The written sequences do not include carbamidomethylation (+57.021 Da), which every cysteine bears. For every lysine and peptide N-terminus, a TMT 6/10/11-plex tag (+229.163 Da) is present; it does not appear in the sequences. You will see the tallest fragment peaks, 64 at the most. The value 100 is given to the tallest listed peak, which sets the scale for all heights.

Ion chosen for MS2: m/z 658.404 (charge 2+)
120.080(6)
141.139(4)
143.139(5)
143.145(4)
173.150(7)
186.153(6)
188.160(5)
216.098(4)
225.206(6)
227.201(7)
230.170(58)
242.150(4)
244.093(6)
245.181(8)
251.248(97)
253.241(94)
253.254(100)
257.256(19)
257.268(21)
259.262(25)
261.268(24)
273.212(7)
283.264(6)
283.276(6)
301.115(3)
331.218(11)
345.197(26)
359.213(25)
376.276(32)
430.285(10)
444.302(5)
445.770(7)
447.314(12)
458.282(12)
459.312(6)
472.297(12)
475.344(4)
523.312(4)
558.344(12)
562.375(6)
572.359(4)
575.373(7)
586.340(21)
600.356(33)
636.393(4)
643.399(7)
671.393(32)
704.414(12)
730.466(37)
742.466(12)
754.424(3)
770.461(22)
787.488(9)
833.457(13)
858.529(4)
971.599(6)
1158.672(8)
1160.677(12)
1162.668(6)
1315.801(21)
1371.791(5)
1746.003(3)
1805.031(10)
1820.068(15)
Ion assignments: intact tag = 230.17; b1 = 345.20; y1 = 376.28; a2 = 430.29; b2 = 458.28; y2 = 475.34; a3 = 558.34; y3 = 562.38; b3 = 586.34; y5 = 730.47; b5 = 754.42; y6 = 858.53; prec = 1315.80
Possible identities:
* DIQPASVK (99%)
Elemental formula: C53[13C]8H104N12[15N]2O17
Explained intensity: 24%
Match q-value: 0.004
Precursor neutral mass: 1314.793 Da
Termini: one end was not made by the enzyme
Order not shown by the fragments: P4-A5

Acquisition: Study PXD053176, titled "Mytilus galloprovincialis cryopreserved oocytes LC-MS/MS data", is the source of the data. The specimen is from Mytilus galloprovincialis. Protein cleavage by trypsin. Note that the instrument was LTQ Orbitrap Elite.